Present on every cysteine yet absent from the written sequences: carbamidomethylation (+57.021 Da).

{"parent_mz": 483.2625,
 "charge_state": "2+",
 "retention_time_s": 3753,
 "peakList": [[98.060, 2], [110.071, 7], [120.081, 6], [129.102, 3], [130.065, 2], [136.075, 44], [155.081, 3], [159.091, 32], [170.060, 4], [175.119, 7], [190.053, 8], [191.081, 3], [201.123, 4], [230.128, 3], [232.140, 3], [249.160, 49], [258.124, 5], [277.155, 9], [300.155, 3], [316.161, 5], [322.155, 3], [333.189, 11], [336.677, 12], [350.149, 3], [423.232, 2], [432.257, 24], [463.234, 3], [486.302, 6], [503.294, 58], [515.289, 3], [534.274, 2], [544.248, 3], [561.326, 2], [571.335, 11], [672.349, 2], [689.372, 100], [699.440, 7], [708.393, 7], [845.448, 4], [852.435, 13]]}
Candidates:
  LYWAVTGR [firm, 99%]
Modified residues: none | Calculated monoisotopic mass: 964.5131 Da | Explained intensity: 82% | Backbone bonds with an ion: 7 of 7 | Source protein: Low-density lipoprotein receptor-related protein 2 (LRP2, P98164) | Residues: 1933-1940 | Protein's organism: Homo sapiens | Measured neutral mass: 964.510 Da | Order not shown by the fragments: none
Assignments:
689.372: y6
503.294: y5
249.160: a2
136.075: immonium Y
159.091: immonium W
432.257: y4
852.435: y7
336.677: y6-NH3²⁺
333.189: y3
277.155: b2
175.119: y1
258.124: int. WA
316.161: y3-NH3
201.123: int. VT
230.128: int. WA-CO
350.149: int. YW
232.140: y2
463.234: b3
322.155: int. YW-CO
672.349: y6-NH3
534.274: b4

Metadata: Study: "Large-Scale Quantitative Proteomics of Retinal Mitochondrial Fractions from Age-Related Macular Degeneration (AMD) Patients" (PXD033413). organism=Homo sapiens. Sample details: material: retinal pigment epithelium, organelle-enriched fraction; clinical group: early AMD (Minnesota Grading System stage 2). Protein digestion was performed with trypsin. Tandem mass spectra were obtained on Orbitrap Fusion Lumos.